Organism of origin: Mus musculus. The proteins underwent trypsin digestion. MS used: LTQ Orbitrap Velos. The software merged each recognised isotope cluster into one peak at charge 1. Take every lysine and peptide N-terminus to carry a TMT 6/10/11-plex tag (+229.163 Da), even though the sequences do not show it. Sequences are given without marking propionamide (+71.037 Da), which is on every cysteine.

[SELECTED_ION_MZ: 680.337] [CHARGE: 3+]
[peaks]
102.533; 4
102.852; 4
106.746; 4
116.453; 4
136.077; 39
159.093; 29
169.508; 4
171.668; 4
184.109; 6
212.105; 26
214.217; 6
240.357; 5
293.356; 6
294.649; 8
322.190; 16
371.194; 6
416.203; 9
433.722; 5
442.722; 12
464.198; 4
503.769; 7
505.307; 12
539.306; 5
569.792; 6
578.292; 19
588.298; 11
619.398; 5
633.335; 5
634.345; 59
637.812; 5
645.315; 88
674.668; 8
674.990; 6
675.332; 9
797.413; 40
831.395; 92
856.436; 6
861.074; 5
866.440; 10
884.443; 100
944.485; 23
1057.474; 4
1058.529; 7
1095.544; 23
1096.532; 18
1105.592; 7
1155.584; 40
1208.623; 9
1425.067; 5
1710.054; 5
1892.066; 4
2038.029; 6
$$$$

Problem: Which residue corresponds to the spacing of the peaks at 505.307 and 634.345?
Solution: Observed difference: 129.038. Matching residue: glutamate (E). Residue mass: 129.043.

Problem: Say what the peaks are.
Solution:
imm Y 136.08
imm W 159.09
int PN-CO 184.11
int PN 212.11
y4^2 294.65
y2 322.19
y6^2 416.20
b2 505.31
y9^2 578.29
y4 588.30
b3 634.35
y5 645.32
prec-NH3^3 674.67
b4 797.41
y6 831.40
b5-H2O 866.44
b5 884.44
y7 944.49
y8 1058.53
b7 1095.54
y9 1155.58
b8 1208.62

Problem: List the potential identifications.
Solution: FQEYSPNLWGHEFR (high)

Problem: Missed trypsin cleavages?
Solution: Zero missed sites.

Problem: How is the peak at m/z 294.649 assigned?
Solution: The ion observed at m/z 294.649 is y4^2. It represents the last 4 residues (HEFR), charge 2+.